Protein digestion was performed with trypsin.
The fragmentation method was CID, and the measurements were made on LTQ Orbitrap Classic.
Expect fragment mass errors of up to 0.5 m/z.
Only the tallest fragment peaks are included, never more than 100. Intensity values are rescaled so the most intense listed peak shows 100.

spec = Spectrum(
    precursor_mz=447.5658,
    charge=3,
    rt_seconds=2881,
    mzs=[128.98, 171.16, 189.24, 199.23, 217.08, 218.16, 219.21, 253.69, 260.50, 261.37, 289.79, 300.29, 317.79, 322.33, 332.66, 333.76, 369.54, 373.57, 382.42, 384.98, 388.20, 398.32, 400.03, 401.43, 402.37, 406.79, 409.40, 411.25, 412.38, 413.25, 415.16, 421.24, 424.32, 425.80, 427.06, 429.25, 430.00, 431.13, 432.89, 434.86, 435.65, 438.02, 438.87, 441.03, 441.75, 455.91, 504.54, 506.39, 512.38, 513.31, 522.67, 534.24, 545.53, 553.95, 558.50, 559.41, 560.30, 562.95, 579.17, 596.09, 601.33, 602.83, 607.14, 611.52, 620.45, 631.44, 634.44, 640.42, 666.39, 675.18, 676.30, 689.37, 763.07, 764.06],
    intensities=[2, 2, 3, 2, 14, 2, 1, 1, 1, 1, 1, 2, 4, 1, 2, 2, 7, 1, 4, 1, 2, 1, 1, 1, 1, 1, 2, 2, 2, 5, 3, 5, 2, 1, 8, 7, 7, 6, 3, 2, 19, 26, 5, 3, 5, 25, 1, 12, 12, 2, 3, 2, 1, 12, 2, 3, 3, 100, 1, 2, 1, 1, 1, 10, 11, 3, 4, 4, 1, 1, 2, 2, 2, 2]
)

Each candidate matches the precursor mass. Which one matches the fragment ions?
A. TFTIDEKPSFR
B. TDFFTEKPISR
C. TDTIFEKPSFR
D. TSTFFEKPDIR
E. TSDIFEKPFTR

Candidate C.

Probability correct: 99%
Peaks accounted for:
562.95 → y_9++
455.91 → y_7++
217.08 → b_2+
506.39 → y_4+
512.38 → y_8++
553.95 → y_9-H2O++
620.45 → y_10++
611.52 → y_10-H2O++
413.25 → b_4-H2O+
382.42 → y_6++
317.79 → y_5++
634.44 → y_5+